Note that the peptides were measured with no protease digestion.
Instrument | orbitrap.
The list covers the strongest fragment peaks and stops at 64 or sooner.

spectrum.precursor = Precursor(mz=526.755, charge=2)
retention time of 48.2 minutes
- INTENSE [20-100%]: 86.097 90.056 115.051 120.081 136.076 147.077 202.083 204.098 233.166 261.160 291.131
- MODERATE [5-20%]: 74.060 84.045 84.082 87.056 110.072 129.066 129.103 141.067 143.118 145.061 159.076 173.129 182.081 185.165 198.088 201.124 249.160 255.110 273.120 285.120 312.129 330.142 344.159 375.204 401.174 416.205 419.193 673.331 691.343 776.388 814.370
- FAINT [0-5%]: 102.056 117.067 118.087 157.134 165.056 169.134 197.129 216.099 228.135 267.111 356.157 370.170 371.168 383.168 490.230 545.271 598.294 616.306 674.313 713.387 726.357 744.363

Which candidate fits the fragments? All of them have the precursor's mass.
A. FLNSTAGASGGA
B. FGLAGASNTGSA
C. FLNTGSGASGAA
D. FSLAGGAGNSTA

Candidate A: FLNSTAGASGGA. In terms of matched b and y ions, the counts are 9 for A, 1 for B, 3 for C and 1 for D.

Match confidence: high, 99%
Labelled peaks: 90.056 [y(1)], 147.077 [y(2)], 204.098 [y(3)], 291.131 [y(4)], 419.193 [y(6)], 490.230 [y(7)], 261.160 [b(2)], 375.204 [b(3)], 691.343 [b(7)], 129.066 [y(2)-H2O], 273.120 [y(4)-H2O], 344.159 [y(5)-H2O], 545.271 [b(5)-H2O], 616.306 [b(6)-H2O], 673.331 [b(7)-H2O], 674.313 [b(7)-NH3], 744.363 [b(8)-H2O], 233.166 [a(2)], 115.051 [internal GG], 117.067 [internal SG-CO], 141.067 [internal AS-H2O], 145.061 [internal SG], 159.076 [internal AS], 198.088 [internal GAS-H2O], 202.083 [internal NS], 216.099 [internal GAS], 228.135 [internal LN], 74.060 [immonium T], 86.097 [immonium L/I], 87.056 [immonium N], 120.081 [immonium F]